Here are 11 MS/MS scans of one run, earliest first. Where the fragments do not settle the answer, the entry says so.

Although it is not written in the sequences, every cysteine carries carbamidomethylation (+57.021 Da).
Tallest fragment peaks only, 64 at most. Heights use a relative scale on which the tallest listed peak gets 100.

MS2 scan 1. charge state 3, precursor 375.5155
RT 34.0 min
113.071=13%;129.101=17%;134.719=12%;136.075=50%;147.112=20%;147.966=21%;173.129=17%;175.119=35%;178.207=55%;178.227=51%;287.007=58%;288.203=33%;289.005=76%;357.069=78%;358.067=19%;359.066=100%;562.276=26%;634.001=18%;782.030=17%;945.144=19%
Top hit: not identified

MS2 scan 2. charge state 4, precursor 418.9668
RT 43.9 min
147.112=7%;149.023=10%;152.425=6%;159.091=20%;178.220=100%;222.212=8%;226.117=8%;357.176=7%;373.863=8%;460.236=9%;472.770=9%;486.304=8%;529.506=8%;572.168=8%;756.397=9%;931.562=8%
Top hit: TPQQLWYTHEK[+114.0429]K 0.65
Peaks accounted for: 147.112 = y(1), 159.091 = immonium W, 460.236 = y(6)^2+, 756.397 = y(5)

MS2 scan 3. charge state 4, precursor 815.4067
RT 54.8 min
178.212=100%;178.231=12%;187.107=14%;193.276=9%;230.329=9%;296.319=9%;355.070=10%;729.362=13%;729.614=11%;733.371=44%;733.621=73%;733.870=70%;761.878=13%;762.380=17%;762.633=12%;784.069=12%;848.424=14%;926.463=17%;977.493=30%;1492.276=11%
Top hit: unassigned

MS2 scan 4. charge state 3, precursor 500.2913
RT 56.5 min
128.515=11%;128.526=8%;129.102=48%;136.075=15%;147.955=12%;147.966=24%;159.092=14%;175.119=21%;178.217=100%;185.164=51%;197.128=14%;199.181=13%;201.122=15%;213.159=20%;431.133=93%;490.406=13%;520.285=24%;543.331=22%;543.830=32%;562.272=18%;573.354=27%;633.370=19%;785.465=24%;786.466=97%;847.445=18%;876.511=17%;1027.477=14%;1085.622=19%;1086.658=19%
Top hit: not identified

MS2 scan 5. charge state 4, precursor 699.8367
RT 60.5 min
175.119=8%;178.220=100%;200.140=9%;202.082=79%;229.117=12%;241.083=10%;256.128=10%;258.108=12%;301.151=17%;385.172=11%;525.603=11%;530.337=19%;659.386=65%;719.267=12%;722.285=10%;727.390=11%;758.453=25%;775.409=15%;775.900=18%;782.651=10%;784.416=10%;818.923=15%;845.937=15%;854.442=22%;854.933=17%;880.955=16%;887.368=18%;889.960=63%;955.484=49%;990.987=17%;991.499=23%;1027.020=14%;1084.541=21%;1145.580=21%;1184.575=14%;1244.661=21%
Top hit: FSQEHEEMNAKLANQESHNRQLR 0.60
Peaks accounted for: 175.119 = y(1), 880.955 = y(15)-H2O^2+, 887.368 = b(7), 889.960 = y(15)^2+, 955.484 = y(16)^2+, 1084.541 = y(18)^2+

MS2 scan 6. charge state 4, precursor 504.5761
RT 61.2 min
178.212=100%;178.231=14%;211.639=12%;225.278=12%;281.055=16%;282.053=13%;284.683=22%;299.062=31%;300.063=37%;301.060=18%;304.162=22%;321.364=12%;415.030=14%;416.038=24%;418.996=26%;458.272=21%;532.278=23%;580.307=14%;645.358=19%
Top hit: no reliable match

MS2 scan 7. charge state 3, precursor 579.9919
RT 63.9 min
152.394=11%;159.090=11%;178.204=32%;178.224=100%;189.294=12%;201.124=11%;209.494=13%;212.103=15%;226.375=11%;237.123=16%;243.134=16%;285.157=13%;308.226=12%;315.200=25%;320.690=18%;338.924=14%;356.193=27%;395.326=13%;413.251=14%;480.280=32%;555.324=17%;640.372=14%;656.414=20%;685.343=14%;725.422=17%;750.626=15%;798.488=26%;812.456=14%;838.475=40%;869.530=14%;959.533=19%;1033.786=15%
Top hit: LSGDRIVKNDDKIHK 0.45
Peaks accounted for: 201.124 = b(2), 320.690 = y(5)^2+, 640.372 = y(5), 869.530 = b(8)

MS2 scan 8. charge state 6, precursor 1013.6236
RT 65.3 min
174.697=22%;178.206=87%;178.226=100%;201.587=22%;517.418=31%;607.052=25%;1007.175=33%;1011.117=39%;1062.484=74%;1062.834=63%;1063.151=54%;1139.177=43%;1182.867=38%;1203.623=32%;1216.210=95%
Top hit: unknown

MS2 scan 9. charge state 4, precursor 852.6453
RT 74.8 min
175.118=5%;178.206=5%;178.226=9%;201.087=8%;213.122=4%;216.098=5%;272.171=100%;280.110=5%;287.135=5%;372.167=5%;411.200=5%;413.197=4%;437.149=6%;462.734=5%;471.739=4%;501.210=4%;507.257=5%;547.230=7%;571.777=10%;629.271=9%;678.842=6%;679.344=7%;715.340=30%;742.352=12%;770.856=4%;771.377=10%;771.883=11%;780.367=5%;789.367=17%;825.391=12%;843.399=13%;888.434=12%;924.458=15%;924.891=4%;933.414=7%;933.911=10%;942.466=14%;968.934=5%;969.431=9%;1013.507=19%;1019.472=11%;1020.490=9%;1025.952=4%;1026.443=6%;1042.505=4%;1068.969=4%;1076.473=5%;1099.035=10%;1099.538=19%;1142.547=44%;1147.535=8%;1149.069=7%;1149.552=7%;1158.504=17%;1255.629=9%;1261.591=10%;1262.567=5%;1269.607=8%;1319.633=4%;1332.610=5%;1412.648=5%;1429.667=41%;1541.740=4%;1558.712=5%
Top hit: no peptide assigned

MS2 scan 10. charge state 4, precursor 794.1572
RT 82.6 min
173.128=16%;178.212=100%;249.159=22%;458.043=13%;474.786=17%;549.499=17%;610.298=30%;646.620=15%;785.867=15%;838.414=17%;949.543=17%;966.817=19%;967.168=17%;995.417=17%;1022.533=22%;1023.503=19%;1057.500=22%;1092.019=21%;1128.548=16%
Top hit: no peptide assigned

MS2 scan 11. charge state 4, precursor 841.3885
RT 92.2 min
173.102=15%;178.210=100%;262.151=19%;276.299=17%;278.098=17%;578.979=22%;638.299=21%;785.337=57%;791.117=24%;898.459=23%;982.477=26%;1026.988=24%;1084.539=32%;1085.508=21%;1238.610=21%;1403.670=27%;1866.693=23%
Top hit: DSPSAVFEQDLENKEMSK[+114.0429]EWFLFNDSR 0.35; or DSPSAVFEQDLENK[+114.0429]EMSKEWFLFNDSR 0.25
Peaks accounted for, assuming the first: 262.151 = y(2), 638.299 = y(5), 898.459 = y(7), 1084.539 = y(8), 1403.670 = y(21)^2+

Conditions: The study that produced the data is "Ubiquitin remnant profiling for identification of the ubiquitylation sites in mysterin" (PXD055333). The sample was obtained from Homo sapiens. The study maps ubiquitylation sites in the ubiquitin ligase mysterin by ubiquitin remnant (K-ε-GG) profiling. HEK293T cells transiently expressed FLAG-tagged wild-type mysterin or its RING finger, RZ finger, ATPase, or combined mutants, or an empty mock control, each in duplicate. The sample: strain: HEK293T; material: cells; genotype: mysterin RING finger and ATPase mutant (H4014N/K2426A/K2775A) overexpression; extract: K-ε-GG ubiquitin remnant peptide enrichment. The protein sample was treated with trypsin for digestion. The fragmentation method was HCD, and the measurements were made on Orbitrap Fusion Lumos.